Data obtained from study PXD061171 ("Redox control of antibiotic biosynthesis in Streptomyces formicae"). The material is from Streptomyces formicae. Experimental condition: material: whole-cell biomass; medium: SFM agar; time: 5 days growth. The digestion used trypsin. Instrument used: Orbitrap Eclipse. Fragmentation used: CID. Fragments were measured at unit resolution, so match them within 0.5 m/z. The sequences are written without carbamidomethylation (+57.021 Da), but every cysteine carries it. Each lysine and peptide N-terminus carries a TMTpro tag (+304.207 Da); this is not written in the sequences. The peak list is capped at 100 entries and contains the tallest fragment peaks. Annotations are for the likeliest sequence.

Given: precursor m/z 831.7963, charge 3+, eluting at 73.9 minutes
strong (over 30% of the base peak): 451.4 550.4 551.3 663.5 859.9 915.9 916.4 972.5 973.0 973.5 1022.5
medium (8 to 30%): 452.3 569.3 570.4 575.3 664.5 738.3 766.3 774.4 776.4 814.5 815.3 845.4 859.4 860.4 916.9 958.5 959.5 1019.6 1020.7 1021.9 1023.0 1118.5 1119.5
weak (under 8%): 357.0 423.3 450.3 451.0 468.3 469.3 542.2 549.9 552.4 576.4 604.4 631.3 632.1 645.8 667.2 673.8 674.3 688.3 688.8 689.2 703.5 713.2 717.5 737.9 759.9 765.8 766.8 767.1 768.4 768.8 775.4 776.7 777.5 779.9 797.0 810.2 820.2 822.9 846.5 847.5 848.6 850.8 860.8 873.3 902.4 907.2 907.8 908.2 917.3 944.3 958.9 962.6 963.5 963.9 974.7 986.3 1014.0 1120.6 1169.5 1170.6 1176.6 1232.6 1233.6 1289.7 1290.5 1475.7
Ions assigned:
451.4  y1
452.3  y1 13C
550.4  y2
551.3  y2 13C
575.3  b4
576.4  b4 13C
663.5  y3
664.5  y3 13C
673.8  b14++
703.5  b6
738.3  b15++
766.3  b16++
774.4  b7
775.4  b7 13C
776.4  y4
845.4  b8
846.5  b8 13C
847.5  y5
848.6  y5 13C
859.9  b18++
916.4  b19++
958.5  b9
962.6  y6
972.5  b20++
1019.6  y7
1020.7  y7 13C
1022.5  b21++
1118.5  b10
1232.6  b12
1289.7  b13
1290.5  b13 13C
Assignment: GGGVGAAALCGGGGQGDALIVK (prob. 99%)
Modifications: only the fixed ones
Formula: C94[13C]14H183N27[15N]4O33S
Monoisotopic mass: 2492.3666 Da
Precursor error: +0.2 ppm
Share of listed intensity explained: 52%
Cleavages seen: 16 of 21
Residues whose order the peaks leave open: G1-V4, G5-A6